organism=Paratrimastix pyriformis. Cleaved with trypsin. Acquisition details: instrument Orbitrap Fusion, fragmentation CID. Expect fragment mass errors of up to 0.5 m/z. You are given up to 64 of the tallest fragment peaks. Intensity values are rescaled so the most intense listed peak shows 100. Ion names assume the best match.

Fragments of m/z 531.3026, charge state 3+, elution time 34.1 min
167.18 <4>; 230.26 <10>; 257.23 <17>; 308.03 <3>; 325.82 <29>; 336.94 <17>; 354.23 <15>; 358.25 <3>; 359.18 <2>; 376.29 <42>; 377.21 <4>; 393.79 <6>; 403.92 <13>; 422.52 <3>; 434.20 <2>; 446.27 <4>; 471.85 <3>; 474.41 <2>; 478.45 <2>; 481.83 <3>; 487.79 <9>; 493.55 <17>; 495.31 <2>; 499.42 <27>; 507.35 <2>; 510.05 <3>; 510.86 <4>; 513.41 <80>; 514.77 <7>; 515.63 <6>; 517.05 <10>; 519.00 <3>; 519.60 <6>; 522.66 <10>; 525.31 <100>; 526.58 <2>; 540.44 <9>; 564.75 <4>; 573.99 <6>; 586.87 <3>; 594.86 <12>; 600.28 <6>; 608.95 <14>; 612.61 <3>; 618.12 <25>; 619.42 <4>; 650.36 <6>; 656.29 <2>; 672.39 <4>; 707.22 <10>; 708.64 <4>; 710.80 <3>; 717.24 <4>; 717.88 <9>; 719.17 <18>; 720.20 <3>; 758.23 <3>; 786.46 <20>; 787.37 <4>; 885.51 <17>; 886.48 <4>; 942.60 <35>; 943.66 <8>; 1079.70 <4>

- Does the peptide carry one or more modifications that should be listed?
  Yes. What should be reported: a TMT 6/10/11-plex tag on the N-terminus and a TMT 6/10/11-plex tag on K11.

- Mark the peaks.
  [(376.29, "y_1"), (513.41, "y_2"), (257.23, "y_2 2+"), (650.36, "y_3"), (707.22, "y_4"), (354.23, "y_4 2+"), (403.92, "y_5 2+"), (487.79, "y_7 2+"), (573.99, "y_9 2+"), (446.27, "b_2"), (618.12, "b_4"), (786.46, "b_6"), (393.79, "b_6 2+"), (885.51, "b_7"), (942.60, "b_8"), (471.85, "b_8 2+"), (1079.70, "b_9"), (540.44, "b_9 2+"), (608.95, "b_10 2+"), (495.31, "y_2-H2O"), (499.42, "b_3-H2O"), (325.82, "y_3 2+ or y_7 3+"), (525.31, "precursor-H2O 3+"), (377.21, "y_1 13C"), (787.37, "b_6 13C"), (886.48, "b_7 13C"), (943.66, "b_8 13C")]

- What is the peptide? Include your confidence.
  [TMT6plex]-SEATPAVGHHK[TMT6plex] - 99%